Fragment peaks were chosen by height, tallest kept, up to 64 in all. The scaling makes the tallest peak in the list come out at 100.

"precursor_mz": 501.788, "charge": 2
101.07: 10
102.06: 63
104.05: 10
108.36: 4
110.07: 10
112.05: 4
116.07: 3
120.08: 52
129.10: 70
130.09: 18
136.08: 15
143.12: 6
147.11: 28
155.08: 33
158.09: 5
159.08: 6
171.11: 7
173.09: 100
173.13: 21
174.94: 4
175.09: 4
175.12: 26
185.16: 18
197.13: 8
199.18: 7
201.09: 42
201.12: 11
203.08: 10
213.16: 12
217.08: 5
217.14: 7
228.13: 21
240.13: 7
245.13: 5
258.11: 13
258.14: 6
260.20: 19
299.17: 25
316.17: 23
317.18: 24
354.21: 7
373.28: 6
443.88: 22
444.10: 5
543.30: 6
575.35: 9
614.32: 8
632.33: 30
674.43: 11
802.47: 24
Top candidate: AEGAVAMLLK
Estimated confidence: very strong, 99%
Next best: none
Share of listed intensity explained: 54% | Observed mass: 1001.561 Da | Order not fixed by the main ion series: A1-E2, A6-M7
Interpreted peaks: [(102.06, "imm. E"), (104.05, "imm. M"), (129.10, "y1-H2O"), (130.09, "y1-NH3"), (147.11, "y1"), (173.09, "a2"), (201.09, "b2"), (228.13, "internal GAV"), (258.11, "b3"), (260.20, "y2"), (299.17, "internal GAVA"), (316.17, "internal AML"), (373.28, "y3"), (575.35, "y5"), (674.43, "y6"), (802.47, "y8")]

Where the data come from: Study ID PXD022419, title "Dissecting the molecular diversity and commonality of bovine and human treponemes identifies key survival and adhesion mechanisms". The sample: material: cell pellet. Protease: trypsin. Analysis was carried out on Q Exactive.